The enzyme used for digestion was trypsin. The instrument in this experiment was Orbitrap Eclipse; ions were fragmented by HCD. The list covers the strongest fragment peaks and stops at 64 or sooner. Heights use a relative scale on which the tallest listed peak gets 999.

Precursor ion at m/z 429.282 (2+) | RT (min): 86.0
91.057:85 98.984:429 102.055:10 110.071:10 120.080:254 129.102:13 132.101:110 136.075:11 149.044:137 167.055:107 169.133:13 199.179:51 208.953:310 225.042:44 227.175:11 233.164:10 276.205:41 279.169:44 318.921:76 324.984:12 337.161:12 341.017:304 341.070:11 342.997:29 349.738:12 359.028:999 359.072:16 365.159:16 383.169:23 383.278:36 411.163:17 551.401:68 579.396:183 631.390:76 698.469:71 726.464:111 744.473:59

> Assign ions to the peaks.
  120.08 Imm-F
  132.10 y1
  199.18 a2
  227.18 b2
  279.17 y2
  383.28 b3
  551.40 a5
  579.40 b5
  631.39 y5
  698.47 a6
  726.46 b6
  744.47 y6

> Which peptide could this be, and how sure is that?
{"IIRPVFL": "95%"}

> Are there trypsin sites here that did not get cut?
None.

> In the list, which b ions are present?
b2, b3, b5 and b6.

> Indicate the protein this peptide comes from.
Receptor expression-enhancing protein (Reep5, A0A8C2QFU2), residues 140 to 146 (shared; other genes: 1).

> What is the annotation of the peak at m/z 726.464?
Ion b6 is the peak at m/z 726.464: the first 6 residues (IIRPVF), charge 1+.